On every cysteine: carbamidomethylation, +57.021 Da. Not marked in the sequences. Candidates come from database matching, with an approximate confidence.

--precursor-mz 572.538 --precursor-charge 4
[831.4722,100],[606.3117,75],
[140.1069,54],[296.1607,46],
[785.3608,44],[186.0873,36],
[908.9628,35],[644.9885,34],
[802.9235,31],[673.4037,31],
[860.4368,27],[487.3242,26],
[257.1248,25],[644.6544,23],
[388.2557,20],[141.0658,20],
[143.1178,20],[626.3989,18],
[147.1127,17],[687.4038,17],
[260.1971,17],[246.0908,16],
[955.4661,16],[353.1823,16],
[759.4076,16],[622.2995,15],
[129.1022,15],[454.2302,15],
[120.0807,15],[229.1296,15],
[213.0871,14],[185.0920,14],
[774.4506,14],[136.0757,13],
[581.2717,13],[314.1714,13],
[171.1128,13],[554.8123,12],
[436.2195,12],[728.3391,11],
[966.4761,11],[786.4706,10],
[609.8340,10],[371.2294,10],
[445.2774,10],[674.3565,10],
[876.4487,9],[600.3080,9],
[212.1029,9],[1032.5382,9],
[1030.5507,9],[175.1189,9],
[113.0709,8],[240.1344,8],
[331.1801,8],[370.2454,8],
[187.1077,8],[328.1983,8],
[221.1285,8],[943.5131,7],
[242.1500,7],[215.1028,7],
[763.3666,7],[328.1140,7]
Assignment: GGAAVDPDSGLEHSAHVLEK(prop)GGK (moderate)
Explained peaks:
- 129.1022: y(1)-18
- 147.1127: y(1)
- 186.0873: b(3)
- 187.1077: y(2)-17
- 229.1296: a(4)
- 242.1500: internal AAV
- 257.1248: b(4)
- 328.1140: internal DPD
- 445.2774: y(4)
- 606.3117: y(17)^3
- 609.8340: y(11)^2
- 644.6544: y(18)^3
- 644.9885: y(18)^3+i
- 674.3565: y(12)^2
- 687.4038: y(6)
- 759.4076: y(14)^2
- 786.4706: y(7)
- 802.9235: y(15)^2
- 860.4368: y(16)^2
- 908.9628: y(17)^2
- 966.4761: y(18)^2

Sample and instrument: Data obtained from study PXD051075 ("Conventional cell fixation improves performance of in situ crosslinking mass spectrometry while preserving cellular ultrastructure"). Species listed for the study: Escherichia coli and Homo sapiens. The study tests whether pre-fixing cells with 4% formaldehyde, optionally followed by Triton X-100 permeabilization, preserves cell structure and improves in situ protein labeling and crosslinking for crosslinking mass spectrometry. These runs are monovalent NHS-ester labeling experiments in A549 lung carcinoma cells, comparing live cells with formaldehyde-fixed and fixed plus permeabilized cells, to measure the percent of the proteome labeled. Recorded for this sample: strain: A549; material: cells; treatment: 4% formaldehyde fixation; dose: 1 mM labeling reagent; time: 30 min labeling; medium: Ham's F-12K with 10% FBS. The protease used was trypsin. The instrument in this experiment was Orbitrap Eclipse; ions were fragmented by HCD.